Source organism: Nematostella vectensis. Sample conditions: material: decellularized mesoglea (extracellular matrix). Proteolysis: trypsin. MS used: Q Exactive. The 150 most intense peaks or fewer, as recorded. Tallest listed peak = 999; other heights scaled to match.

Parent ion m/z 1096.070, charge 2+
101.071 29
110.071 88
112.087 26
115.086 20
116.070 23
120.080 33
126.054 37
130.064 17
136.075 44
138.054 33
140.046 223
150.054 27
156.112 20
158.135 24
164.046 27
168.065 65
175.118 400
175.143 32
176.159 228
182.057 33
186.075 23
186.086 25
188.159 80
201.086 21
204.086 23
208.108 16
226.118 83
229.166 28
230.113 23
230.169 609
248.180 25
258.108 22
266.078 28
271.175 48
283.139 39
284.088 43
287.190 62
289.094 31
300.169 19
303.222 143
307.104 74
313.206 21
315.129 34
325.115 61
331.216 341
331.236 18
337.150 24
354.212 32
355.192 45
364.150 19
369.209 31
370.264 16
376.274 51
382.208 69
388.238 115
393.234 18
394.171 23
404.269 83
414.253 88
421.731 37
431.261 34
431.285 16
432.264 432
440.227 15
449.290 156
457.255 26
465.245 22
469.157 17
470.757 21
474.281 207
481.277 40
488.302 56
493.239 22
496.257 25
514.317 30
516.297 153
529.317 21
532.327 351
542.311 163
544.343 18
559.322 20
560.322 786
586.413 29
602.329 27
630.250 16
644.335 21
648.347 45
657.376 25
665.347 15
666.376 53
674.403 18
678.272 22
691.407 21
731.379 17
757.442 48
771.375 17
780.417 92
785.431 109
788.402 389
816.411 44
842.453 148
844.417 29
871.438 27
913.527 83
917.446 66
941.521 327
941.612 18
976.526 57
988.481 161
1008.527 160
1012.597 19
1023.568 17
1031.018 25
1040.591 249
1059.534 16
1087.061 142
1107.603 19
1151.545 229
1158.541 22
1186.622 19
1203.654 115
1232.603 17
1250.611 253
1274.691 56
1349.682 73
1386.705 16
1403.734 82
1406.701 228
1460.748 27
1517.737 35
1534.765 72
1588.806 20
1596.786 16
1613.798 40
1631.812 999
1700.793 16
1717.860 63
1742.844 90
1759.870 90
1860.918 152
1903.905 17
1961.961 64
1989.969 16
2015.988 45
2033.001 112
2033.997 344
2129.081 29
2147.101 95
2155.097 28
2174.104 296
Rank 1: [TMT6plex]-TTQPQGVVYAEGQEWLR (confidence 99%)
Mods: a TMT 6/10/11-plex tag on the N-terminus
Chemical formula: C95[13C]4H152N25[15N]O30
Calculated mass: 2190.1272 Da
Intensity explained: 67%
Cleavages seen: 15 of 16
Organism: Nematostella vectensis
Neutral mass: 2190.125 Da
Order not fixed by the main ion series: W15-L16
Fragment matches: y1 at 175.118, y3 at 474.281, y5 at 731.379, y6 at 788.402, y7 at 917.446, y8 at 988.481, y9 at 1151.545, y10 at 1250.611, y11 at 1349.682, y12 at 1406.701, y13 at 1534.765, y14 at 1631.812, y14 2+ at 816.411, y15 at 1759.870, y16 at 1860.918, b1 at 331.216, b2 at 432.264, b3 at 560.322, b4 at 657.376, b5 at 785.431, b6 at 842.453, b7 at 941.521, b8 at 1040.591, b9 at 1203.654, b10 at 1274.691, b11 at 1403.734, b12 at 1460.748, b13 at 1588.806, b14 at 1717.860, y2-NH3 at 271.175, y3-NH3 at 457.255, y6-NH3 at 771.375, y10-H2O at 1232.603, y13-NH3 at 1517.737, y14-H2O at 1613.798, y15-NH3 at 1742.844, y15-H2O 2+ at 871.438, b2-H2O at 414.253, b3-H2O at 542.311, b8-NH3 at 1023.568, b9-NH3 at 1186.622, b11-NH3 at 1386.705, a1 at 303.222, a2 at 404.269, a3 at 532.327, a5 at 757.442, a7 at 913.527, a8 at 1012.597, precursor-H2O 2+ at 1087.061, internal QG at 186.086, internal AE at 201.086, internal QP at 226.118, internal TQ at 230.113, internal QE at 258.108, internal PQG at 283.139, internal WL at 300.169, internal EGQ at 315.129, internal YAE at 364.150, internal PQGV at 382.208, internal PQGVV at 481.277, internal PQGVVY at 644.335, immonium Q at 101.071, immonium R-NH3 at 112.087, immonium Y at 136.075, whole tag at 230.169